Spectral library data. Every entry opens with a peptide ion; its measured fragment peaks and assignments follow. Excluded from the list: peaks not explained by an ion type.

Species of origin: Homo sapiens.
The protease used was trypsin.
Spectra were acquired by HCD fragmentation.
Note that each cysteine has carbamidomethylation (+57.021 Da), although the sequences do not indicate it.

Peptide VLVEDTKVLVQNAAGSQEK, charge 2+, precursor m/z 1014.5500
[
- "101.072","9" Q immonium
- "129.103","75" y1-18
- "147.113","19" y1
- "185.165","73" a2
- "213.160","100" b2
- "229.119","11" internal VE
- "230.151","9" internal TK
- "258.145","9" y2-18
- "312.228","19" b3
- "328.114","12" internal EDT-18
- "344.146","26" internal VED
- "346.125","8" internal EDT
- "491.245","20" y4
- "548.266","38" y5
- "556.296","8" b5
- "619.300","32" y6
- "690.340","24" y7
- "785.439","11" b7
- "804.372","20" y8
- "866.502","10" b8-18
- "884.505","23" b8
- "915.416","23" y9-17
- "932.439","23" y9
- "997.586","10" b9
- "1031.508","43" y10
- "1144.598","62" y11
- "1243.648","33" y12
]
Conf.: confident, 99%

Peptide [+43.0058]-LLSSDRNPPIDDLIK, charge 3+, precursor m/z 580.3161
[
- "129.102","100" a1
- "130.086","20" y1-17
- "147.113","43" y1
- "157.097","70" b1
- "183.149","12" internal PI-28
- "199.180","25" internal LI-28
- "201.123","7" internal LS
- "211.143","8" internal PI
- "227.176","9" internal LI
- "260.196","17" y2
- "270.181","15" b2
- "373.279","9" y3
- "455.764","13" y8(2+)
- "488.306","8" y4
- "590.837","7" y10(2+)
- "691.867","12" y12(2+)
- "726.874","6" y13-17(2+)
- "735.382","65" y13(2+)
- "783.417","7" y14-17(2+)
- "791.924","35" y14(2+)
- "813.478","13" y7
- "829.418","8" b7
- "910.522","9" y8
]
Conf.: confident, 99%